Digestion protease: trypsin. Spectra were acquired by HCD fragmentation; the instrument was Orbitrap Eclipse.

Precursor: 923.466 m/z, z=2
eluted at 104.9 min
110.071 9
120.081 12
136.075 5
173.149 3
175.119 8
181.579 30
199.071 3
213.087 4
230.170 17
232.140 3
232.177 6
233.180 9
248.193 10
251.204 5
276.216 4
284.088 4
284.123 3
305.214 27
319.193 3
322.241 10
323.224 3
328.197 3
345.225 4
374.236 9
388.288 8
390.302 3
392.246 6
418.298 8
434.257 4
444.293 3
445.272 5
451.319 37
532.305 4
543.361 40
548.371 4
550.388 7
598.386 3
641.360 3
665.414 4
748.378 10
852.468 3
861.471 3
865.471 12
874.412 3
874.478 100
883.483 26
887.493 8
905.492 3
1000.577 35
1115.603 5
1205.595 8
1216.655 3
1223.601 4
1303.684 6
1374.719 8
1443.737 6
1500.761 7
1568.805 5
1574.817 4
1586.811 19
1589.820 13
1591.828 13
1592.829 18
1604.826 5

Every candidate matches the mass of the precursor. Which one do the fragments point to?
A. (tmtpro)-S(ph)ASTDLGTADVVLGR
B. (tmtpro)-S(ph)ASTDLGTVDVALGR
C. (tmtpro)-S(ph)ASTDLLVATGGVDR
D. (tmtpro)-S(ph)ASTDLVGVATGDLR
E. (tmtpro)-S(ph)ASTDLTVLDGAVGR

It is A, (tmtpro)-S(ph)ASTDLGTADVVLGR.

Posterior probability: 0.99
Peak identities:
y(1) 175.119
y(2) 232.140
intact tag 305.214
y(3)-NH3 328.197
y(3) 345.225
y(4) 444.293
b(2)-H3PO4 445.272
b(3)-H3PO4 532.305
y(5) 543.361
y(6)-NH3 641.360
b(5)-H3PO4 748.378
parent-H3PO4++ 874.478
y(9) 887.493
y(10) 1000.577
y(11) 1115.603
b(10)-H3PO4 1205.595
y(12) 1216.655
y(13) 1303.684
y(14) 1374.719